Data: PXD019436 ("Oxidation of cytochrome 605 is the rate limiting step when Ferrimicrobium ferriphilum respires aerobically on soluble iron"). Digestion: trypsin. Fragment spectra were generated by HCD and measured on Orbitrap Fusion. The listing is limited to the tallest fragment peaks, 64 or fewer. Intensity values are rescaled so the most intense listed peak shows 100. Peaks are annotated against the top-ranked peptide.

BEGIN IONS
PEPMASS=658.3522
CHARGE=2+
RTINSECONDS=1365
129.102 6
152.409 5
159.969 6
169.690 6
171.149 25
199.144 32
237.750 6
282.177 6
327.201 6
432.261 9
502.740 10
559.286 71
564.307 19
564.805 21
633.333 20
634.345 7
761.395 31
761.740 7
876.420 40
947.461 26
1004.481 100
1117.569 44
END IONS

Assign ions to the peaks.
{"432.261": "y(4)", "633.333": "y(6) +NS", "761.395": "y(8) +GA", "876.420": "y(9) +D", "947.461": "y(10) +A", "1004.481": "y(11) +G", "502.740": "y(11)(2+)", "1117.569": "y(12) +I", "559.286": "y(12)(2+)", "199.144": "b(2) +VV", "171.149": "a(2)"}

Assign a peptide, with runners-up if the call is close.
VVIGADGANSSVAR (confidence 0.99)

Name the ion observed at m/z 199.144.
At m/z 199.144 the ion is b(2), which denotes the first 2 residues (VV), charge 1+.

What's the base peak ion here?
The signal at m/z 1004.481 is annotated y(11): the last 11 residues (GADGANSSVAR), charge 1+.

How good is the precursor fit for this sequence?
Referenced to the computed m/z of 658.3519, the error is +0.5 ppm.